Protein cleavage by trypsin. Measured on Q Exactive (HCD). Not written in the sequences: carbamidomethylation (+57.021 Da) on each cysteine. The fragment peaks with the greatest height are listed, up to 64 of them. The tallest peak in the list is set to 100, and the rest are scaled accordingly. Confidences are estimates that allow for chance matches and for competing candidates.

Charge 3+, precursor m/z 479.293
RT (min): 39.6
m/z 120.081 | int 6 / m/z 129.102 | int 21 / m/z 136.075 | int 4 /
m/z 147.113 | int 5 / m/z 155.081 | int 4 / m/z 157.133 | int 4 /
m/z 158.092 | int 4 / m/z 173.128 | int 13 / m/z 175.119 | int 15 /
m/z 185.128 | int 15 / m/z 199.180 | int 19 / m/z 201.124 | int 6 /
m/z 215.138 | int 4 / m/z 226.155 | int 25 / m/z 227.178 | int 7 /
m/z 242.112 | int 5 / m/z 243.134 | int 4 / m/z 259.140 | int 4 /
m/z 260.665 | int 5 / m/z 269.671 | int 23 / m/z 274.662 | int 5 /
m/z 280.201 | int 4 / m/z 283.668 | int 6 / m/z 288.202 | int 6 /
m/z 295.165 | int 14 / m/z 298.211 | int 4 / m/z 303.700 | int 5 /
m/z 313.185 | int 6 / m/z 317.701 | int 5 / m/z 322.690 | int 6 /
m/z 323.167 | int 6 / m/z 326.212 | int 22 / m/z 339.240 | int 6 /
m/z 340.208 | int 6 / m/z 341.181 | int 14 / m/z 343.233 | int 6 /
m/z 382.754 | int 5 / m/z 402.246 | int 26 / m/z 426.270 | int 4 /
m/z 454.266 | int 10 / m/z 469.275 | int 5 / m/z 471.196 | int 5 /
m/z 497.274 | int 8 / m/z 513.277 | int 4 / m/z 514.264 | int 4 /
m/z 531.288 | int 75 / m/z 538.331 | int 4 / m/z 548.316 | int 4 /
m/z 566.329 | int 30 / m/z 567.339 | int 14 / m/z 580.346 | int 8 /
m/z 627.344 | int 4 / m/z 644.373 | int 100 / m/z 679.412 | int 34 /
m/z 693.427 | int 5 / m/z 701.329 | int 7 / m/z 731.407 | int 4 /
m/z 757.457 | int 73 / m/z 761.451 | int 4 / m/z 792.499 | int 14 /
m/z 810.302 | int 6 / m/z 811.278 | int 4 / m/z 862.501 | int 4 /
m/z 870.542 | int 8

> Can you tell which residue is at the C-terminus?
The residue is arginine (R).

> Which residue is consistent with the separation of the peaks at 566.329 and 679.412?
Peak-to-peak difference 113.083; matches leucine or isoleucine (L/I), residue mass 113.084.

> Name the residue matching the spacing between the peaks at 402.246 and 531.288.
The residue mass of glutamate (E) is 129.043, which matches the gap of 129.042.

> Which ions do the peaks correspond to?
- PG internal, 155.08
- y1-17, 158.09
- y1, 175.12
- IL-28 internal, 199.18
- LE-28 internal, 215.14
- b2, 226.16
- IL internal, 227.18
- PGS internal, 242.11
- LE internal, 243.13
- b6-18(2+), 274.66
- b6(2+), 283.67
- y2, 288.20
- y5(2+), 322.69
- b7(2+), 340.21
- PGSV internal, 341.18
- y3, 402.25
- PGSVI internal, 454.27
- y4-18, 513.28
- y4-17, 514.26
- y4, 531.29
- a6, 538.33
- b6-18, 548.32
- b6, 566.33
- y5-17, 627.34
- y5, 644.37
- b7, 679.41
- y6, 757.46
- b8, 792.50
- y7, 870.54

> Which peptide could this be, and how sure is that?
* PKPGSVILLENLR (prob. 99%)

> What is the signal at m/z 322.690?
The signal at m/z 322.690 is annotated y5(2+): the last 5 residues (LENLR), charge 2+.

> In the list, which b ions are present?
b2, b6, b7 and b8.

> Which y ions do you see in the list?
y1, y2, y3, y4, y5, y6 and y7.

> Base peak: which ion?
m/z 644.373: y5, the last 5 residues (LENLR), charge 1+.